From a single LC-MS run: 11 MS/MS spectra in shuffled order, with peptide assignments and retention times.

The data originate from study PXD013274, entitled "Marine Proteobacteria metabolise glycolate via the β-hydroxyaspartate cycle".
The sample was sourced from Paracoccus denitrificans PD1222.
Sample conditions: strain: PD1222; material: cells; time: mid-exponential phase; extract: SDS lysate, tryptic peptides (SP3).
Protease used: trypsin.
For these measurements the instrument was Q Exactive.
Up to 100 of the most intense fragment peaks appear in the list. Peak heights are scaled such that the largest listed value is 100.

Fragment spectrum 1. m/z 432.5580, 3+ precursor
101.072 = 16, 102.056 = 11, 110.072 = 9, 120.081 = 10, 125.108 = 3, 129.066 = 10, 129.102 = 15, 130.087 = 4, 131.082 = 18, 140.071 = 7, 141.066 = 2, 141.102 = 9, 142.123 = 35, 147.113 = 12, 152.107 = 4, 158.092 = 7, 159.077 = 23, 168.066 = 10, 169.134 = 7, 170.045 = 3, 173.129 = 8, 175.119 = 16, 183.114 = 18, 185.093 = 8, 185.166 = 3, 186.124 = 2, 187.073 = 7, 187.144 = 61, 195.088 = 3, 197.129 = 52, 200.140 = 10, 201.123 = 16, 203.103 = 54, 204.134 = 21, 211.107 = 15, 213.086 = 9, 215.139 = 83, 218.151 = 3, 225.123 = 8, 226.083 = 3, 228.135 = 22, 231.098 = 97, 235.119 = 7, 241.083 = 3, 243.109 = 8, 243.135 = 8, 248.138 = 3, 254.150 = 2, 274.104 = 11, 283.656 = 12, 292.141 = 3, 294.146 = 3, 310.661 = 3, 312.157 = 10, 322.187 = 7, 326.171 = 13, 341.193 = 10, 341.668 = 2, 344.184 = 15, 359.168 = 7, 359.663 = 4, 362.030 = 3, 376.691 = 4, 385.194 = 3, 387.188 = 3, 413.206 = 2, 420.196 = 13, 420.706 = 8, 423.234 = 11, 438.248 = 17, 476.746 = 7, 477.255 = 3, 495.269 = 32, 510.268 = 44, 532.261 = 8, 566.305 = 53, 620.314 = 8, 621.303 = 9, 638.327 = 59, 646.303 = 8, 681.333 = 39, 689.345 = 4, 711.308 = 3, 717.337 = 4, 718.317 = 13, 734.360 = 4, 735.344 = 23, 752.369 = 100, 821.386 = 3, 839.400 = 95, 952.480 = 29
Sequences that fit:
1. ITEISADAGPHGK, probability 99%
Assigned peaks: 752.369 y8, 231.098 int(TE), 839.400 y9, 215.139 b2, 187.144 a2, 203.103 int(TE-CO), 566.305 y6, 197.129 b2-H2O, 681.333 y7, 495.269 y5, 952.480 y10, 735.344 y8-NH3, 159.077 int(SA), 204.134 y2, 131.082 int(SA-CO), 183.114 int(IS-H2O), 438.248 y4, 201.123 int(IS), 101.072 int(AG-CO), 129.102 y1-H2O, 344.184 b3, 326.171 b3-H2O, 147.113 y1, 283.656 y6++, 274.104 int(SAD), 102.056 immonium E, 341.193 y3, 129.066 int(AG), 213.086 int(TE-H2O), 110.072 immonium H, 173.129 int(IS-CO), 243.135 int(EI), 225.123 int(EI-H2O), 532.261 y11-H2O++, 476.746 y10++, 235.119 int(PH), 187.073 int(AD), 376.691 y8++, 734.360 y8-H2O, 130.087 y1-NH3, 292.141 int(GPH), 195.088 int(HG), 821.386 y9-H2O, 387.188 int(ISAD), 248.138 y5++, 186.124 y2-H2O, 141.066 int(SA-H2O)
Eluted at 18.6 min

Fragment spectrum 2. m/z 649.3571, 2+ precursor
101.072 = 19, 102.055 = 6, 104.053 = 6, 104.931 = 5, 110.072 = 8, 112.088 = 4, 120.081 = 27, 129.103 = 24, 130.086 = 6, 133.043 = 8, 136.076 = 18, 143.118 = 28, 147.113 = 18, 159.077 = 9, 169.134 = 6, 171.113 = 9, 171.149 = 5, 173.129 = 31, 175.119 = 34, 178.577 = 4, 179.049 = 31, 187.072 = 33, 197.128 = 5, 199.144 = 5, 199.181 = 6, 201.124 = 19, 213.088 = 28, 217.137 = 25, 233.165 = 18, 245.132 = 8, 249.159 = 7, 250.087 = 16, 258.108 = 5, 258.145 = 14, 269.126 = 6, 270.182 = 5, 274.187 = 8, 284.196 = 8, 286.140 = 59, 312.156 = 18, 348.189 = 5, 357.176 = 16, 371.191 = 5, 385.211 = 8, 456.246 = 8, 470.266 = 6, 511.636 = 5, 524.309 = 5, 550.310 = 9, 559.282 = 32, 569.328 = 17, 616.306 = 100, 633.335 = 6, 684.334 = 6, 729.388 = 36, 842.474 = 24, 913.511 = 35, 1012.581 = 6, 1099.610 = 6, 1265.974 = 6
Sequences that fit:
1. GEVVALLGPNGSGK, probability 99%
Assigned peaks: 616.306 y7, 286.140 b3, 729.388 y8, 913.511 y10, 187.072 b2, 559.282 y6, 143.118 int(VA-CO), 842.474 y9, 129.103 y1-H2O, 147.113 y1, 569.328 b6, 258.145 a3, 171.113 int(VA), 159.077 a2, 456.246 b5, 284.196 int(VAL), 385.211 b4, 1012.581 y11, 130.086 y1-NH3, 102.055 immonium E, 269.126 int(GPN), 348.189 y4, 270.182 int(VVA), 199.144 int(VV), 171.149 int(VV-CO)
Eluted at 56.2 min

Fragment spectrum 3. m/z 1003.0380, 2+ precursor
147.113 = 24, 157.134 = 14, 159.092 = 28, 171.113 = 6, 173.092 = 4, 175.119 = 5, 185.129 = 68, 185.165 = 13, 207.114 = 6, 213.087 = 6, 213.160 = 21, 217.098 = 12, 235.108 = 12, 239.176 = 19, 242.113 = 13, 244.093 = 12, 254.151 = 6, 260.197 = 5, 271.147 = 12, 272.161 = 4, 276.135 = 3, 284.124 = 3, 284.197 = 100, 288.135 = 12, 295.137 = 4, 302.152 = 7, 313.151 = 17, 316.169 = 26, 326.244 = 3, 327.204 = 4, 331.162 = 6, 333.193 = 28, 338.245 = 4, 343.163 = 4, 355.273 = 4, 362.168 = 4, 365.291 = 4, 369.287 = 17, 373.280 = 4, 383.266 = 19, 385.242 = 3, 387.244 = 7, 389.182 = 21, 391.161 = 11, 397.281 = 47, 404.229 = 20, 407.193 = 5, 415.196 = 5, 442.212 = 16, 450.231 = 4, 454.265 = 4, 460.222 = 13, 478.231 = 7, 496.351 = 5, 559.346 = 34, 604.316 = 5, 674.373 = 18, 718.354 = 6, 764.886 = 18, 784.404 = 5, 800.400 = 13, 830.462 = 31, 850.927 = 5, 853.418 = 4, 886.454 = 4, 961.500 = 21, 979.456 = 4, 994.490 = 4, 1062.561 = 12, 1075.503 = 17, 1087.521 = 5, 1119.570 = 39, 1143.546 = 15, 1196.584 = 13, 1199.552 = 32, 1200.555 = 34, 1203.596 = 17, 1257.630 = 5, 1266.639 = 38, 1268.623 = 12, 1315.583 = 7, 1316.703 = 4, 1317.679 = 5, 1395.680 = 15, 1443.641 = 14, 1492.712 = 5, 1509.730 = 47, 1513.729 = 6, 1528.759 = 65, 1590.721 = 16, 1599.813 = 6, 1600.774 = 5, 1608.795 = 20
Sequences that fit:
1. LAVLVNEFGTMGVDGEILK, probability 99%
Assigned peaks: 284.197 b3, 185.129 b2, 397.281 b4, 1509.730 y14, 1119.570 y11, 1266.639 y12, 559.346 y5, 830.462 y8, 147.113 y1, 389.182 int(TMGV), 213.160 int(VL), 961.500 y9, 1608.795 y15, 383.266 int(AVLV), 674.373 y6, 369.287 a4, 1395.680 y13, 157.134 a2, 185.165 int(VL-CO), 244.093 int(NE), 391.161 int(NEF), 171.113 int(AV), 260.197 y2, 1492.712 y14-NH3, 496.351 b5, 327.204 int(LVN), 373.280 y3, 355.273 y3-H2O, 343.163 int(VNE)
Eluted at 113.6 min

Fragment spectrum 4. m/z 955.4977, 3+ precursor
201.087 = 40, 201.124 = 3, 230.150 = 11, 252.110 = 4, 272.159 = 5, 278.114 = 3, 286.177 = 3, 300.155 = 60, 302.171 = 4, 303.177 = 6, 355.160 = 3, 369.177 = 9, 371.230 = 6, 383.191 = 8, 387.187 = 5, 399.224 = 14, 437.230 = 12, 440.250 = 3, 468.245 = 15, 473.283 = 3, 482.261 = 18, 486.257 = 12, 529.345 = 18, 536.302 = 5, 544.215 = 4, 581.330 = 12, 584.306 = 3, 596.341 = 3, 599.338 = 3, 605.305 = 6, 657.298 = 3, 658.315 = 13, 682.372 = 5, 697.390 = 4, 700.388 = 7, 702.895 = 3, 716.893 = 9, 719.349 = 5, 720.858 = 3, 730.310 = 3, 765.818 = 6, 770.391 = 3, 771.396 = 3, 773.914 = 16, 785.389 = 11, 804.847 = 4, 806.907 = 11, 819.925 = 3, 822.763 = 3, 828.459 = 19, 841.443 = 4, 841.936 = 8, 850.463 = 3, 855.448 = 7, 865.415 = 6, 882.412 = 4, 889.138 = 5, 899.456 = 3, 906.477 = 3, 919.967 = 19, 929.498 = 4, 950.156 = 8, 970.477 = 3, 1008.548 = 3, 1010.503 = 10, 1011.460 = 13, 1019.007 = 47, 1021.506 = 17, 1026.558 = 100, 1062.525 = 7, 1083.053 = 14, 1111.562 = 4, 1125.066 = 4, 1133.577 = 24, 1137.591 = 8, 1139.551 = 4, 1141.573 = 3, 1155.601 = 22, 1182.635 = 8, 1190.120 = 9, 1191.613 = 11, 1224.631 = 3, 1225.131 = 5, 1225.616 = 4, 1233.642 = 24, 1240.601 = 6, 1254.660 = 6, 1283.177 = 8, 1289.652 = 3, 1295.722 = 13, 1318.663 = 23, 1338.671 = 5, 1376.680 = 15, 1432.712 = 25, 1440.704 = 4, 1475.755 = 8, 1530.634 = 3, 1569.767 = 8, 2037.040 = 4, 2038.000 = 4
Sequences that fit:
1. AEVVSITKPGAEIHNYEPTPSDLIGAR, probability 99%
Assigned peaks: 1026.558 y10, 300.155 b3, 201.087 b2, 1432.712 y13, 1133.577 y21++, 1233.642 y23++, 1318.663 y12, 1155.601 y11, 828.459 y8, 919.967 b17++, 529.345 y5, 773.914 b15++, 468.245 b5-H2O, 399.224 b4, 1083.053 y20++, 1295.722 b13, 581.330 b6-H2O, 486.257 b5, 785.389 y14++, 230.150 int(TK), 1010.503 b19-NH3++, 716.893 b14++, 1190.120 y22++, 1283.177 y24++, 1182.635 b12, 1569.767 y14, 1137.591 y11-H2O, 841.936 y15++, 383.191 int(PTPS), 855.448 b16++, 700.388 b7, 605.305 int(PGAEIH), 371.230 a4, 303.177 y3, 272.159 a3, 682.372 b7-H2O, 1225.131 y23-H2O++ isotope, 1125.066 y21-NH3++, 2037.040 b19, 252.110 int(HN), 544.215 int(HNYE), 929.498 y9, 302.171 int(SIT), 355.160 int(PGAE), 599.338 b6, 970.477 y18++, 286.177 int(VVS), 1224.631 y23-H2O++, 278.114 int(NY), 1008.548 y10-H2O, 201.124 int(SI)
Apparently also in the isolation window: IWHVSNLYQIPEQER, charge 2, m/z 956.49; its peaks: 437.230 b3, 536.302 b4, 658.315 y5, 771.396 y6, 850.463 b7, 899.456 y7, 1062.525 y8, 1141.573 b9, 1254.660 b10, 1289.652 y10, 1376.680 y11, 1475.755 y12
Eluted at 72.4 min

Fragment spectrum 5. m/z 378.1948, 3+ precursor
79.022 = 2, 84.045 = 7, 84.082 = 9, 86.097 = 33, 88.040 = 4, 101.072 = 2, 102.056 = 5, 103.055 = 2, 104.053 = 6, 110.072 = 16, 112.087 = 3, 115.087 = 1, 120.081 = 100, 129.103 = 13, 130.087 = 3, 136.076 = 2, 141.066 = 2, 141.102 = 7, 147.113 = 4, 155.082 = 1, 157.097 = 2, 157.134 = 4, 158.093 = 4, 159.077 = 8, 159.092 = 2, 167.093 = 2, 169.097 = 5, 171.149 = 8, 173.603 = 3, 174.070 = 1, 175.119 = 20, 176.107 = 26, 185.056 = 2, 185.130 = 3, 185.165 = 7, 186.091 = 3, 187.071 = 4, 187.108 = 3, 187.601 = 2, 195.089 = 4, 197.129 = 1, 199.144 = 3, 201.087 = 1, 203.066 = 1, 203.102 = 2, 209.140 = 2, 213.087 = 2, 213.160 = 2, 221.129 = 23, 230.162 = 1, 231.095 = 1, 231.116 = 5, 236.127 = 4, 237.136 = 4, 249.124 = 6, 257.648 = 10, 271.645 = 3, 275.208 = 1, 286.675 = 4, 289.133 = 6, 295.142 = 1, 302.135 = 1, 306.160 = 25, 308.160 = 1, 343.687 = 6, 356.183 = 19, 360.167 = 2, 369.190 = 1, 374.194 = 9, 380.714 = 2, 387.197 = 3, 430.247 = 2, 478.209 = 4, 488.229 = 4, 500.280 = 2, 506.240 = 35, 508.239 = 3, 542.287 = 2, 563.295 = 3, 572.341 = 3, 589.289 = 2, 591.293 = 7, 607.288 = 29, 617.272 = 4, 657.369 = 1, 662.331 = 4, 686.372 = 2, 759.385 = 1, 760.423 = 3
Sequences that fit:
1. HVHPALGDMR, probability 99%
Assigned peaks: 86.097 immonium L/I, 306.160 y2, 175.119 y1, 356.183 b3-H2O, 110.072 immonium H, 374.194 b3, 591.293 y5, 289.133 y2-NH3, 104.053 immonium M, 478.209 y4, 88.040 immonium D, 237.136 b2, 158.093 y1-NH3, 236.127 b4++, 662.331 y6, 271.645 b5++, 112.087 immonium R-NH3, 209.140 a2, 542.287 b5, 187.601 b3++, 759.385 y7, 231.095 y4-NH3++
Eluted at 18.3 min

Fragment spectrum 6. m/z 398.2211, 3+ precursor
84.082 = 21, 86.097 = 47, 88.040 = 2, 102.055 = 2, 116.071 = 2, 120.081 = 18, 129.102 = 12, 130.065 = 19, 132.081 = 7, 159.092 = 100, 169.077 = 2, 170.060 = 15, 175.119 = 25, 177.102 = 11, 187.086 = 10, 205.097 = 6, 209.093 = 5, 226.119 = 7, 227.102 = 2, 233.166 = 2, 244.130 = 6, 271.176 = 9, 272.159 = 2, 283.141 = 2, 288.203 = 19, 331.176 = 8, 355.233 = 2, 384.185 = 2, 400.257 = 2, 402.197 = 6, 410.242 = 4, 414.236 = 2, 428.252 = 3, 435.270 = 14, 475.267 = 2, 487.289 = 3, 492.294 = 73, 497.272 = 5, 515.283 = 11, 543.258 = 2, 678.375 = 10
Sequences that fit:
1. DKTGLWGFIR, probability 99%
Assigned peaks: 159.092 immonium W, 492.294 y4, 86.097 immonium L/I, 175.119 y1, 84.082 immonium K-NH3, 288.203 y2, 120.081 immonium F, 435.270 y3, 515.283 b5, 177.102 int(GF-CO), 678.375 y5, 271.176 y2-NH3, 331.176 y5-NH3++, 226.119 b2-H2O, 402.197 b4, 244.130 b2, 205.097 int(GF), 497.272 b5-H2O, 487.289 a5, 400.257 int(KTGL), 475.267 y8++, 88.040 a1, 272.159 int(TGL), 384.185 b4-H2O, 227.102 b2-NH3
Eluted at 81.9 min

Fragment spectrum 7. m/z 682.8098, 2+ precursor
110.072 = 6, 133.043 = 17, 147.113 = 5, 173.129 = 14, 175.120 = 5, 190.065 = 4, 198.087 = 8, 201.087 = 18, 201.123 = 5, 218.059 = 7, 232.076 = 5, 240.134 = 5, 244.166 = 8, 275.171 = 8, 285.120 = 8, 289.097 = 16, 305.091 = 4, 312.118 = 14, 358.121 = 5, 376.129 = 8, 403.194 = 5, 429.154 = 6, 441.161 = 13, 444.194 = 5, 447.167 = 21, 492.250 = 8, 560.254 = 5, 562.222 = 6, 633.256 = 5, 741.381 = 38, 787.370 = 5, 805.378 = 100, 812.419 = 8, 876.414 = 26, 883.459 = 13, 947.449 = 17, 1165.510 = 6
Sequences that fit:
1. LSGC[+57.0215]AAPTDTM[+15.9949]PK, probability 99%
Assigned peaks: 805.378 y7, 741.381 y7-CH4SO, 876.414 y8, 133.043 immonium C(cam), 947.449 y9, 289.097 int(GC[+57.0215]A), 173.129 a2, 883.459 y9-CH4SO, 812.419 y8-CH4SO, 244.166 y2, 376.129 int(SGC[+57.0215]A), 492.250 y4, 218.059 int(GC[+57.0215]), 562.222 int(PTDTM[+15.9949]), 787.370 y7-H2O, 403.194 y7++, 232.076 int(C[+57.0215]A), 201.123 b2, 240.134 b3-H2O, 147.113 y1, 560.254 b6, 305.091 int(SGC[+57.0215]), 190.065 int(GC[+57.0215]-CO)
Eluted at 17.0 min

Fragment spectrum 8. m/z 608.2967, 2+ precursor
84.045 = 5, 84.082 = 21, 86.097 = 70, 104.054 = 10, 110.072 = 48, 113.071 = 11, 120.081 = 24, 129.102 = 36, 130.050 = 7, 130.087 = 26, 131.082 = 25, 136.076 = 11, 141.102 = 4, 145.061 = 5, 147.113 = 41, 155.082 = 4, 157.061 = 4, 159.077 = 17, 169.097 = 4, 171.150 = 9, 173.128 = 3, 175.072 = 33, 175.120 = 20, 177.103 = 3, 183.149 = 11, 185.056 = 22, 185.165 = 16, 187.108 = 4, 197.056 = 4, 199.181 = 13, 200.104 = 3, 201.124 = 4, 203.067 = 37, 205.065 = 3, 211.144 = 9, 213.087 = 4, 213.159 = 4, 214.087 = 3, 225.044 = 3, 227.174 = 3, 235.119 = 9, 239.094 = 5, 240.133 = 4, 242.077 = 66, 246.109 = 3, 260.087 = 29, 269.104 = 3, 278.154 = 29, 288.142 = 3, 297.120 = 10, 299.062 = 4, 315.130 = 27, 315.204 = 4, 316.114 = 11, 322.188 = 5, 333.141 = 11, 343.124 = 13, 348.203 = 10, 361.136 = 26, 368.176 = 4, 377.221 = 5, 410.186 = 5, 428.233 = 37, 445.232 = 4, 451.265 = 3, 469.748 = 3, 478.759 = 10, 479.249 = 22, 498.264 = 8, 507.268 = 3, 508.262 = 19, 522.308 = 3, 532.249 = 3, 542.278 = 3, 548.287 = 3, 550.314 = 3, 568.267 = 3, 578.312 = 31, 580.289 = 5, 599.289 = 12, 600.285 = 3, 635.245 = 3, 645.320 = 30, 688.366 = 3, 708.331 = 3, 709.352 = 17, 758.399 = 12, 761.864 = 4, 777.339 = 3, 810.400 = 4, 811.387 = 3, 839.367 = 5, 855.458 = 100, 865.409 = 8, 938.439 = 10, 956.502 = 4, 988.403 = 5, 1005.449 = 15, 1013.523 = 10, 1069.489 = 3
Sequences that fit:
1. DSGTPLHMVMK, probability 99%
Assigned peaks: 855.458 y7, 86.097 immonium L/I, 242.077 b3-H2O, 110.072 immonium H, 147.113 y1, 203.067 b2, 428.233 y7++, 129.102 y1-H2O, 175.072 a2, 578.312 int(PLHMV), 645.320 y5, 260.087 b3, 278.154 y2, 130.087 y1-NH3, 361.136 b4, 131.082 int(GT-CO), 185.056 b2-H2O, 84.082 immonium K-NH3, 508.262 y4, 709.352 int(PLHMVM), 159.077 int(GT), 343.124 b4-H2O, 758.399 y6, 599.289 parent-H2O++, 333.141 a4, 183.149 int(PL-CO), 104.054 immonium M, 1013.523 y9, 478.759 y8++, 348.203 int(PLH), 938.439 b9, 211.144 int(PL), 498.264 y9-H2O++, 145.061 int(SG), 377.221 y3, 839.367 b8, 956.502 y8, 368.176 int(HMV), 1069.489 b10, 246.109 int(SGT), 469.748 y8-H2O++, 708.331 b7, 507.268 y9++, 269.104 int(HM), 542.278 y10-NH3++
Eluted at 46.3 min

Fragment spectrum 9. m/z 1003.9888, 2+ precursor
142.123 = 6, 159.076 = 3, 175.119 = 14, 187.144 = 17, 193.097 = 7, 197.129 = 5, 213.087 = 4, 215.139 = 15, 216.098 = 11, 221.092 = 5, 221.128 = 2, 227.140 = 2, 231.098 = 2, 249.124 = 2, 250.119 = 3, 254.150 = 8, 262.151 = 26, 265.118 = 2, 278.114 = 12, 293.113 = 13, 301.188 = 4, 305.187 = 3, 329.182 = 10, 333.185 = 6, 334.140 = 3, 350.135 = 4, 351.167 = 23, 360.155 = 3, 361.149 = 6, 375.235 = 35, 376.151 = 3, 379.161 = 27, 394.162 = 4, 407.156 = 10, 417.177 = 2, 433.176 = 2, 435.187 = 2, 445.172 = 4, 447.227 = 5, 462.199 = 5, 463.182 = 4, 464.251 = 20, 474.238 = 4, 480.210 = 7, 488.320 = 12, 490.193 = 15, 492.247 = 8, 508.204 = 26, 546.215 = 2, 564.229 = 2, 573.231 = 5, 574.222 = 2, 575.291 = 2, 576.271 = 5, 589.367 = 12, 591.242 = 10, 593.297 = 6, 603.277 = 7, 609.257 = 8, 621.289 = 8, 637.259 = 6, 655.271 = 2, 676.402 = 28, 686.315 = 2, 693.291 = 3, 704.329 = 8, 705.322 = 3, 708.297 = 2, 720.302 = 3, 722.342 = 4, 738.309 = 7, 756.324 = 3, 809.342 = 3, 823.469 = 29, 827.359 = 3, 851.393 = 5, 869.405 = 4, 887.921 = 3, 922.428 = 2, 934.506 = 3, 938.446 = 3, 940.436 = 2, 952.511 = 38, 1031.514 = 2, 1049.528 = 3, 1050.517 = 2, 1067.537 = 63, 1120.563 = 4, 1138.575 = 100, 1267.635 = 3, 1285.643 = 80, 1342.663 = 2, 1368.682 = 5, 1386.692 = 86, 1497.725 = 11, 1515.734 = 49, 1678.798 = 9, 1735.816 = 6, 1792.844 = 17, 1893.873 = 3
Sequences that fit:
1. ITGGYETFADEFSTILSR, probability 99%
Assigned peaks: 1138.575 y10, 1386.692 y12, 1285.643 y11, 1067.537 y9, 1515.734 y13, 952.511 y8, 375.235 y3, 823.469 y7, 676.402 y6, 379.161 int(TGGY), 262.151 y2, 464.251 a5, 1792.844 y16, 187.144 a2, 215.139 b2, 175.119 y1, 293.113 int(YE), 488.320 y4, 278.114 int(GGY), 589.367 y5, 1497.725 y13-H2O, 216.098 int(TGG), 329.182 b4, 407.156 int(GGYE), 1678.798 y14, 492.247 b5, 254.150 b3-H2O, 704.329 b7-H2O, 621.289 b6, 193.097 int(GY-CO), 603.277 b6-H2O, 1735.816 y15, 593.297 a6, 221.092 int(GY), 1368.682 y12-H2O, 197.129 b2-H2O, 851.393 b8-H2O, 394.162 int(YET), 301.188 a4, 722.342 b7, 350.135 int(GYE), 463.182 int(FADE), 1120.563 y10-H2O, 213.087 int(ET-H2O), 474.238 b5-H2O, 869.405 b8, 934.506 y8-H2O, 376.151 int(YET-H2O), 334.140 int(FAD), 1267.635 y11-H2O, 1893.873 y17, 1049.528 y9-H2O, 159.076 int(TG), 938.446 y17-H2O++, 887.921 y16-H2O++, 249.124 int(TF), 922.428 b9-H2O, 435.187 int(TFAD), 265.118 int(YE-CO), 231.098 int(ET), 221.128 int(TF-CO), 1050.517 y9-NH3, 940.436 b9
Eluted at 122.8 min

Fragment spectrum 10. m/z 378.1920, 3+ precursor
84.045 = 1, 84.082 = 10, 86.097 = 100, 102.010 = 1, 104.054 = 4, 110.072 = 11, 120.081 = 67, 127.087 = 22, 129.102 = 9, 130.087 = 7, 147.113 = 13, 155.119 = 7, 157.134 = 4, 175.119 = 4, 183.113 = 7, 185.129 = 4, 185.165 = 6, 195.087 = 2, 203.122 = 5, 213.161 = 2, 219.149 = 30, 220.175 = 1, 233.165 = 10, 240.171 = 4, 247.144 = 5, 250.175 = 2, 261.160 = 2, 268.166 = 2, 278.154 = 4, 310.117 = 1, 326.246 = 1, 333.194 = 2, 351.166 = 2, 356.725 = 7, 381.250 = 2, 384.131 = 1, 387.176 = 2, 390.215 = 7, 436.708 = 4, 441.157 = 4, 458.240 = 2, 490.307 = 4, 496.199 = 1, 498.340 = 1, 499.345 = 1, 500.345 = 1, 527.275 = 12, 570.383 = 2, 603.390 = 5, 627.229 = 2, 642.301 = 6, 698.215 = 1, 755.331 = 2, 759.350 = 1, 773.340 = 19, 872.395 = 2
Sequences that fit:
1. IFVMDHGWK, probability 99%
Assigned peaks: 86.097 immonium L/I, 120.081 immonium F, 219.149 int(FV-CO), 773.340 y6, 147.113 y1, 527.275 y4, 110.072 immonium H, 233.165 a2, 84.082 immonium K-NH3, 129.102 y1-H2O, 390.215 y3, 130.087 y1-NH3, 642.301 y5, 247.144 int(FV), 104.054 immonium M, 436.708 y7++, 441.157 int(MDHG), 195.087 int(HG), 387.176 y6++, 755.331 y6-H2O, 261.160 b2, 333.194 y2, 384.131 int(MDH), 310.117 int(DHG)
Eluted at 54.7 min

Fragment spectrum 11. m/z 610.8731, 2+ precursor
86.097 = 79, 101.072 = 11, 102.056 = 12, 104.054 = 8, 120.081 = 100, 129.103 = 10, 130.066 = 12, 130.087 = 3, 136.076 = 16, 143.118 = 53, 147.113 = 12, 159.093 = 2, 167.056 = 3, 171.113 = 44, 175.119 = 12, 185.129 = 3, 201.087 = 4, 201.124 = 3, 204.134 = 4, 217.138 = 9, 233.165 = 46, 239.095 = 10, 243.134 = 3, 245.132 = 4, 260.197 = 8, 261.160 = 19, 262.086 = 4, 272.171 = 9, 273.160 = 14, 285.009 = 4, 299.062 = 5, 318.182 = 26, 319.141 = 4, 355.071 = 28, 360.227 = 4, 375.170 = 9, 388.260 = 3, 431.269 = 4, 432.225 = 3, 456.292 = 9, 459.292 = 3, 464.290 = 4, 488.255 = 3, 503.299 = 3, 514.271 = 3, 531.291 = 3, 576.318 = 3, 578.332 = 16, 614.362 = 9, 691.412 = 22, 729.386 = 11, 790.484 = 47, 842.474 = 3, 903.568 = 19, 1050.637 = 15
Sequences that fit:
1. AVFIVLNGFIK, probability 99%
Assigned peaks: 120.081 immonium F, 86.097 immonium L/I, 143.118 a2, 790.484 y7, 233.165 int(FI-CO), 171.113 b2, 318.182 b3, 691.412 y6, 261.160 int(FI), 903.568 y8, 578.332 y5, 1050.637 y9, 147.113 y1, 129.103 y1-H2O, 260.197 y2, 319.141 int(NGF), 360.227 int(VFI), 431.269 b4, 464.290 y4, 130.087 y1-NH3, 432.225 int(LNGF)
Eluted at 113.6 min